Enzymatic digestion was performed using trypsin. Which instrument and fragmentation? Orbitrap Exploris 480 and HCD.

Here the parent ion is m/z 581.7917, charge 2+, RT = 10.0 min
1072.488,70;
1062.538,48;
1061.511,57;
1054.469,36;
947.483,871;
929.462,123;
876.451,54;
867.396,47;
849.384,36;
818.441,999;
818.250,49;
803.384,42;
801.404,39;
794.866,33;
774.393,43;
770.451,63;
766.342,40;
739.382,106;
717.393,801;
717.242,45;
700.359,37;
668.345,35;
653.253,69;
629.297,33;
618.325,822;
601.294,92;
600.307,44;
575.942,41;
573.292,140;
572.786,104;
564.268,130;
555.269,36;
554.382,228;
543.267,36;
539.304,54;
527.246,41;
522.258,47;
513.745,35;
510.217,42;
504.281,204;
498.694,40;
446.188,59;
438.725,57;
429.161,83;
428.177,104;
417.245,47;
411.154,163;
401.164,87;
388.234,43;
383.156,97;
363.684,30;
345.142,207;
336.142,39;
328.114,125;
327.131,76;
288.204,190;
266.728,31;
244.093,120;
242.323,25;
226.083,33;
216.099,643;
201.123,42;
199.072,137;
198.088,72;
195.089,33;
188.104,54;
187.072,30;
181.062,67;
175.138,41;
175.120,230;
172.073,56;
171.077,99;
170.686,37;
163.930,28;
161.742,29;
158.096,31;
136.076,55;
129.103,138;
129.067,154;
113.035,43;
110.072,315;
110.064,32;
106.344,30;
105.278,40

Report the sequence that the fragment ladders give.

The neutral mass calculated from the precursor m/z 581.7917 and charge 2+ is 1161.569 Da.

y series, C-terminal end first, starting from the mass of water plus a proton (19.018):
y1 175.120: +156.102 = R
y2 288.204: +113.084 = L/I
y3 417.245: +129.041 = E
y4 504.281: +87.036 = S
y5 618.325: +114.044 = N
y6 717.393: +99.068 = V
y7 818.441: +101.048 = T
y8 947.483: +129.042 = E
What is left from the last y ion to MH+: 215.09 = tentatively N + T, or Q + S, order unknown

From a start of one proton (1.007), the b ions read from the N-terminal end:
b2 216.099: +215.092 = tentatively N + T, or Q + S, order unknown
b3 345.142: +129.043 = E
b4 446.188: +101.046 = T

So far the sequence reads <215.092>ETVNSELR, with masses in place of the unread parts. Any L could be I.

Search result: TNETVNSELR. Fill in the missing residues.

215.092 Da is TN, whose residues add up to 215.091.
The peptide's calculated mass is 1161.563 Da.

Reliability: 0.99
Marked peaks: 818.441 [y7]; 947.483 [y8]; 618.325 [y5]; 717.393 [y6]; 216.099 [b2]; 175.120 [y1]; 345.142 [b3]; 504.281 [y4]; 288.204 [y2]; 573.292 [p-H2O(2+) isotope]; 199.072 [b2-NH3]; 328.114 [b3-NH3]; 244.093 [internal NE]; 428.177 [b4-H2O]; 572.786 [p-H2O(2+)]; 601.294 [y5-NH3]; 429.161 [b4-NH3]; 327.131 [b3-H2O]; 198.088 [b2-H2O]; 446.188 [b4]; 188.104 [a2]; 417.245 [y3]; 522.258 [y9-H2O(2+)]; 600.307 [y5-H2O]; 201.123 [internal TV]; 527.246 [b5-H2O]; 700.359 [y6-NH3]; 226.083 [internal NE-H2O]; 158.096 [y1-NH3]